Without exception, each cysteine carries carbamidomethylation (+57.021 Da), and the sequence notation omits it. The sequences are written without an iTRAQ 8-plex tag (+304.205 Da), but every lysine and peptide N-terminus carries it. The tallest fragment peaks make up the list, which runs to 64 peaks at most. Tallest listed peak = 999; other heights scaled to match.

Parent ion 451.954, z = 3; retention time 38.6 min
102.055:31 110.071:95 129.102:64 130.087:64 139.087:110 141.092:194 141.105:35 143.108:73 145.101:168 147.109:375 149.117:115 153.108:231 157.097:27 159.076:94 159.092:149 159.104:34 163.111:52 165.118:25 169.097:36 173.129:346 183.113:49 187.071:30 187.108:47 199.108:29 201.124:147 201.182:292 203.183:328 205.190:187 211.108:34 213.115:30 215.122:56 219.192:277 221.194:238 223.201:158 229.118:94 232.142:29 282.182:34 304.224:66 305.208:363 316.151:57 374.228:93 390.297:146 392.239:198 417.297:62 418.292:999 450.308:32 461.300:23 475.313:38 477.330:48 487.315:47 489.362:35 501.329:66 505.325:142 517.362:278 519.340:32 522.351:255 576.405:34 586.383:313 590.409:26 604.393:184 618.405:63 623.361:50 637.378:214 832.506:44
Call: IVSLDAK
How sure: high
Modifications: only the fixed ones | Chemical formula: C47[13C]14H108N14[15N]2O17 | Theoretical neutral mass: 1352.8489 Da | Cleavages seen: 5 of 6 | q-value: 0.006 | Source protein: Bifunctional glutamate/proline--tRNA ligase (EPRS1, A0A452FIH7) | Organism: Capra hircus | Measured neutral mass: 1352.840 Da | Order taken from the database: A6-K7
Peak labels: 522.351 [y(2)] | 637.378 [y(3)] | 418.292 [b(1)] | 517.362 [b(2)] | 604.393 [b(3)] | 832.506 [b(5)] | 505.325 [y(2)-NH3] | 586.383 [b(3)-H2O] | 390.297 [a(1)] | 489.362 [a(2)] | 316.151 [internal SLD] | 305.208 [cleaved tag]

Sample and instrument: Derived from Capra hircus. Experimental condition: strain: Anhui white goat; material: ovary; itraq mix: prepubertal and pubertal ovaries. Protein digestion was performed with trypsin. The instrument in this experiment was Q Exactive HF.